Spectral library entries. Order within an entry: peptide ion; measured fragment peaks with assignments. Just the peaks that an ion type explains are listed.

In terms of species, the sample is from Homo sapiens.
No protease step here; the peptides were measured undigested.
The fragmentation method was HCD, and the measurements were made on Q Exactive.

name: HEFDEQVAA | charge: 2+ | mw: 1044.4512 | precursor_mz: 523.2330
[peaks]
<p m="84.04" h="28"/> E-H2O immonium;
<p m="90.06" h="6"/> y1;
<p m="101.07" h="15"/> Q immonium;
<p m="102.06" h="12"/> E immonium;
<p m="110.07" h="11"/> H immonium;
<p m="161.09" h="57"/> y2;
<p m="267.11" h="9"/> b2;
<p m="329.63" h="8"/> b5++;
<p m="393.66" h="15"/> b6++;
<p m="529.20" h="18"/> b4;
<p m="658.24" h="28"/> b5;
<p m="768.30" h="5"/> b6-H2O;
<p m="786.30" h="100"/> b6;
<p m="857.38" h="9"/> a7;
<p m="885.37" h="33"/> b7
ID confidence: confident, 99%

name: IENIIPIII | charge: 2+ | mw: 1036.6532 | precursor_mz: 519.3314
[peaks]
<p m="86.10" h="100"/> L/I immonium;
<p m="132.10" h="22"/> y1;
<p m="183.15" h="5"/> int. IP-CO;
<p m="200.14" h="2"/> int. NI-CO;
<p m="211.14" h="11"/> int. IP;
<p m="215.14" h="3"/> a2;
<p m="227.17" h="2"/> y2-H2O;
<p m="228.13" h="3"/> int. NI;
<p m="243.13" h="4"/> b2;
<p m="244.09" h="1"/> int. EN;
<p m="245.19" h="18"/> y2;
<p m="324.23" h="8"/> int. IIP;
<p m="341.22" h="3"/> int. NII;
<p m="357.18" h="15"/> b3;
<p m="437.31" h="2"/> y4-H2O;
<p m="442.27" h="8"/> a4;
<p m="455.32" h="6"/> y4;
<p m="470.26" h="24"/> b4;
<p m="555.35" h="4"/> a5;
<p m="566.32" h="3"/> b5-NH3;
<p m="583.34" h="16"/> b5;
<p m="652.41" h="2"/> a6;
<p m="663.37" h="2"/> b6-NH3;
<p m="680.40" h="14"/> b6;
<p m="765.49" h="1"/> a7;
<p m="776.46" h="2"/> b7-NH3;
<p m="793.48" h="6"/> b7
ID confidence: probable, 90%

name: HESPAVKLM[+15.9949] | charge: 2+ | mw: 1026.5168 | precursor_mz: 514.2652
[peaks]
<p m="72.08" h="65"/> V immonium;
<p m="84.05" h="6"/> E-H2O immonium;
<p m="84.08" h="73"/> K-NH3 immonium;
<p m="86.10" h="25"/> L/I immonium;
<p m="102.06" h="8"/> E immonium;
<p m="110.07" h="100"/> H immonium;
<p m="166.05" h="32"/> y1;
<p m="215.14" h="9"/> y2-CH4SO;
<p m="239.11" h="25"/> a2;
<p m="249.10" h="19"/> b2-H2O;
<p m="267.11" h="86"/> b2;
<p m="279.14" h="25"/> y2;
<p m="336.13" h="7"/> b3-H2O;
<p m="354.14" h="20"/> b3;
<p m="355.20" h="8"/> int. SPAV;
<p m="396.26" h="6"/> int. PAVK;
<p m="407.23" h="24"/> y3;
<p m="422.74" h="12"/> b8-H2O++;
<p m="431.74" h="10"/> b8++;
<p m="505.26" h="17"/> prec-H2O++;
<p m="522.23" h="5"/> b5;
<p m="577.34" h="4"/> y5;
<p m="621.30" h="18"/> b6;
<p m="674.39" h="27"/> y6;
<p m="697.42" h="7"/> y7-CH4SO;
<p m="743.42" h="5"/> y7-H2O;
<p m="749.39" h="8"/> b7;
<p m="761.42" h="44"/> y7;
<p m="872.45" h="4"/> y8-H2O;
<p m="890.46" h="12"/> y8
ID confidence: confident, 99%

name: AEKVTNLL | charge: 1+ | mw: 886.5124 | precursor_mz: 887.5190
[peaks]
<p m="72.08" h="23"/> V immonium;
<p m="84.08" h="23"/> K-NH3 immonium;
<p m="86.10" h="33"/> L/I immonium;
<p m="132.10" h="11"/> y1;
<p m="216.10" h="9"/> int. TN;
<p m="315.17" h="8"/> int. VTN;
<p m="329.18" h="38"/> b3;
<p m="400.26" h="13"/> a4;
<p m="410.24" h="25"/> b4-H2O;
<p m="428.25" h="100"/> b4;
<p m="443.26" h="6"/> int. KVTN;
<p m="511.29" h="12"/> b5-H2O;
<p m="529.30" h="37"/> b5;
<p m="625.33" h="7"/> b6-H2O;
<p m="626.31" h="13"/> b6-NH3;
<p m="643.34" h="25"/> b6;
<p m="687.44" h="16"/> y6;
<p m="728.43" h="13"/> a7;
<p m="738.42" h="13"/> b7-H2O;
<p m="739.40" h="30"/> b7-NH3;
<p m="756.43" h="75"/> b7;
<p m="869.51" h="12"/> prec-H2O
ID confidence: confident, 99%